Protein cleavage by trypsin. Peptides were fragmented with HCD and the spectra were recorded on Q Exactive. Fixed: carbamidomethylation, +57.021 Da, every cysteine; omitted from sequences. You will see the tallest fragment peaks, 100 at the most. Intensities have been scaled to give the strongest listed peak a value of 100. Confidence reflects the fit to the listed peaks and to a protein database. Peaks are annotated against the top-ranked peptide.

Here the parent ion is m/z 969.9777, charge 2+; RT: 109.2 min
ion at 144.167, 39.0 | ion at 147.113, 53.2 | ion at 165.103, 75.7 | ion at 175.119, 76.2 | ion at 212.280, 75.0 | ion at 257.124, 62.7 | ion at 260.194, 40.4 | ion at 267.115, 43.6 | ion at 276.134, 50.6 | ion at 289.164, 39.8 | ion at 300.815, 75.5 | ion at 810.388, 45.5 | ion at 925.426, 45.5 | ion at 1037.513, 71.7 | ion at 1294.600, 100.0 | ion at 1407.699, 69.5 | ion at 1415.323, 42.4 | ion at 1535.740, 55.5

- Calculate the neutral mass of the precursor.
  Mass (neutral) 1937.941 Da, computed as (m/z − 1.00728) × 2.

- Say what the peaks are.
  175.12 [y1], 289.16 [y2], 810.39 [y7], 1037.51 [y9], 1294.60 [y11], 1407.70 [y12], 1535.74 [y13], 276.13 [b2], 257.12 [QQ internal]

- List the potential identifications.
  FQQQLEQLNSMGFVNR, 0.99

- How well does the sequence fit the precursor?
  m/z calculated: 969.9782. Resulting error: -0.5 ppm.

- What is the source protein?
  Ubiquilin-4 (Ubqln4, D4A3P1), residues 553 to 568.

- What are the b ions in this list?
  b2.

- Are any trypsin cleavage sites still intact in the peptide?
  None present.